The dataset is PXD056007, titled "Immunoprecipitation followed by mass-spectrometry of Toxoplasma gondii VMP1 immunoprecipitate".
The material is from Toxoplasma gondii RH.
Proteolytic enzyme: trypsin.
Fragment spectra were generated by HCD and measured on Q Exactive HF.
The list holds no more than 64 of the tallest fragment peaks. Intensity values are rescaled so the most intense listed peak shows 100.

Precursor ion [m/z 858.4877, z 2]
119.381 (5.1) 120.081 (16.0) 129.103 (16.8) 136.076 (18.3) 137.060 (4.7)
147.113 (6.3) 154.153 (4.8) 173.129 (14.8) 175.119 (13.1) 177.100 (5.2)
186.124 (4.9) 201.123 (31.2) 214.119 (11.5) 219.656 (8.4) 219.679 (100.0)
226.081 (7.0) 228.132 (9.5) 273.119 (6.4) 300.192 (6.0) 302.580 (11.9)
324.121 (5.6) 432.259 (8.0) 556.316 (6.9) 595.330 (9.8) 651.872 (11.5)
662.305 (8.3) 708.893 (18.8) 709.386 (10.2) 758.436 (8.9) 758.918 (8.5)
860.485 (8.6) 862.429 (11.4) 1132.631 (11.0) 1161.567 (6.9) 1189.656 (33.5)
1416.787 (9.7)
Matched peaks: y1 (175.119), y4 (432.259), y8 (860.485), y11 (1132.631), y12 (1189.656), y12^2+ (595.330), y13^2+ (651.872), y14 (1416.787), y14^2+ (708.893), b2 (201.123), b3 (300.192), a2 (173.129), internal LGG (228.132)
Top candidate: SLVNLGGSKS[+27.9949]ISISVAR (40%); SLVNLGGSKSIS[+27.9949]ISVAR (40%); SLVNLGGSKSISIS[+27.9949]VAR (5%)
The doubt is over which residue is modified.
Species: Homo sapiens; Neutral mass: 1714.961 Da